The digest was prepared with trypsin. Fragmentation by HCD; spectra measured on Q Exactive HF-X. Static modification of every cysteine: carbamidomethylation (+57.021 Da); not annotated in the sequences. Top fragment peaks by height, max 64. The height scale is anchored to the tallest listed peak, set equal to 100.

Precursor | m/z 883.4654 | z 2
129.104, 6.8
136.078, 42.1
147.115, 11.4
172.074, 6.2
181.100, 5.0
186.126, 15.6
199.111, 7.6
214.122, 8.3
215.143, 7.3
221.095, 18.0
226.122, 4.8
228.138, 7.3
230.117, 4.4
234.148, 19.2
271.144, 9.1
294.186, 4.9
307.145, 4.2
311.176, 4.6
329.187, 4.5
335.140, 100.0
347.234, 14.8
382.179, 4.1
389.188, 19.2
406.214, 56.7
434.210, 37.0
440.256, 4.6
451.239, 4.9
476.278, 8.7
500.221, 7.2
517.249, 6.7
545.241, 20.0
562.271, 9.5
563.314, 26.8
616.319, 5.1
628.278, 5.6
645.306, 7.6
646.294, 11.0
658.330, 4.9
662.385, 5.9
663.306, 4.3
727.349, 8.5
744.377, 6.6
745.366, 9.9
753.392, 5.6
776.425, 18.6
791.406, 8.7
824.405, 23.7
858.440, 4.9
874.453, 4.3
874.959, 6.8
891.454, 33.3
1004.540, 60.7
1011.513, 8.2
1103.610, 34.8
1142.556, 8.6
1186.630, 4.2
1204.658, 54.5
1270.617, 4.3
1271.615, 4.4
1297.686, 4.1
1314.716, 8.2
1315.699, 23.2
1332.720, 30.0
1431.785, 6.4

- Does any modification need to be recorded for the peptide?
  No, there is none to report.

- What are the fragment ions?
  147.115: y1 +K
234.148: y2 +S
347.234: y3 +L
476.278: y4 +E
563.314: y5 +S
662.385: y6 +V
776.425: y7 +N
891.454: y8 +D
1004.540: y9 +I
1103.610: y10 +V
1204.658: y11 +T
1332.720: y12 +Q
1431.785: y13 +V
221.095: b2 +YG
335.140: b3 +N
434.210: b4 +V
562.271: b5 +Q
129.104: y1-18
1314.716: y12-18
1315.699: y12-17
545.241: b5-17
645.306: b6-18
646.294: b6-17
744.377: b7-18
745.366: b7-17
858.440: b8-17
307.145: a3
406.214: a4
874.453: parent-18(2+)
874.959: parent-17(2+)
172.074: GN internal
186.126: NV-28 internal
214.122: NV internal
228.138: VQ internal
230.117: QT internal
271.144: GNV internal
311.176: VQT-18 internal
329.187: VQT internal
136.078: imm. Y

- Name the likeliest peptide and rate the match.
  YGNVQTVIDNVSELSK [99%]

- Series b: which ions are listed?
  b2, b3, b4 and b5.

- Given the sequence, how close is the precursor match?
  The calculated value is m/z 883.4520, and the resulting error is +15.2 ppm.

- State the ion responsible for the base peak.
  Identity of m/z 335.140: b3 - the first 3 residues (YGN), charge 1+.